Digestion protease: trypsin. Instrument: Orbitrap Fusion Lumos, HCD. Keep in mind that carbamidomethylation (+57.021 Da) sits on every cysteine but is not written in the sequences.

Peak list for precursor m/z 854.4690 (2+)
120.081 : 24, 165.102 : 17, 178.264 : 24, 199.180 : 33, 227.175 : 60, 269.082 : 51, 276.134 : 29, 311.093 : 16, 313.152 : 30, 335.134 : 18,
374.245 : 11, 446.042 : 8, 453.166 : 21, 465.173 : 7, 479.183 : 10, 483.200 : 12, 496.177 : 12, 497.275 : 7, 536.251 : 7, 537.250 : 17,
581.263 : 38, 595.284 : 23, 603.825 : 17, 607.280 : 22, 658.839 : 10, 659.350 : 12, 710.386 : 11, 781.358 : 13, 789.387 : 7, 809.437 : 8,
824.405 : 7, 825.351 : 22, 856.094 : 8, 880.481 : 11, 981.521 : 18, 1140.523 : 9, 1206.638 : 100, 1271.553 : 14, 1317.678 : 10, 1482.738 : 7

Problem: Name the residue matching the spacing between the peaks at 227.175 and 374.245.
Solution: Taking the difference yields 147.070, in agreement with phenylalanine (F), residue mass 147.068.

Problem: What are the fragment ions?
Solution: immonium F (120.081) | a2 (199.180) | b2 (227.175) | int. FQ (276.134) | b3 (374.245) | int. PQTAV (497.275) | y11^2 (603.825) | y12-18^2 (658.839) | y12-17^2 (659.350) | y6 (710.386) | y7 (809.437) | y8 (880.481) | y9 (981.521) | y11 (1206.638) | y12-17 (1317.678)

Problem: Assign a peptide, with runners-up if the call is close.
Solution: ILFQPQTAVYESLAK - 99%

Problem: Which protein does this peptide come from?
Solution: SEC24 homolog D, COPII coat complex component (Sec24d, Q6NXL1), residues 609 to 623.

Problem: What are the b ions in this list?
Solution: b2 and b3.

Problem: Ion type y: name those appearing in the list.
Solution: y6, y7, y8, y9 and y11.

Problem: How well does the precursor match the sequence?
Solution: The calculated value is m/z 854.4694, and the resulting error is -0.5 ppm.